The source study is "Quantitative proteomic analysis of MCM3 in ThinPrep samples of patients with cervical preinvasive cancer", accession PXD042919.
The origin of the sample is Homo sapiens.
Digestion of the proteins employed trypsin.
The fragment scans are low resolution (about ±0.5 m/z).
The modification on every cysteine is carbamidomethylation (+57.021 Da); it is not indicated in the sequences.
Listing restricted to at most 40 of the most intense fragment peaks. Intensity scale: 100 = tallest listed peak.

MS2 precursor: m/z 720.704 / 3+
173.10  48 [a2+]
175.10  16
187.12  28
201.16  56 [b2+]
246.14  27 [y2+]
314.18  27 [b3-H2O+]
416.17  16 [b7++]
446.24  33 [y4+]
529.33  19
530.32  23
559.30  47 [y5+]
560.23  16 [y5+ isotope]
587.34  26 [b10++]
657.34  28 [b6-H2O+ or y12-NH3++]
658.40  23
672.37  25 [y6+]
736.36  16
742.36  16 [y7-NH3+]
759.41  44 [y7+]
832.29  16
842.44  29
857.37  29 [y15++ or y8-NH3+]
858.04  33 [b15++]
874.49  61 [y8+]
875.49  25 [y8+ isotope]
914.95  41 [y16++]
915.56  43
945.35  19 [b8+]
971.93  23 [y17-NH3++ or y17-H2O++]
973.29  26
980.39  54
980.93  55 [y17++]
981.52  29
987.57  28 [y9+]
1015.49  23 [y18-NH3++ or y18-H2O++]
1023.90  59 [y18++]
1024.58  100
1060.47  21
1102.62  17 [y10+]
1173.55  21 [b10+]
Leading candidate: LSMDNNRNLDLDSIIAEVK (99%)
Modifications: none
Molecular formula: C90H154N26O33S
Calculated mass: 2159.0892 Da
Explained intensity: 66%
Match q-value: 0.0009
Peptide ends: one end was not made by the enzyme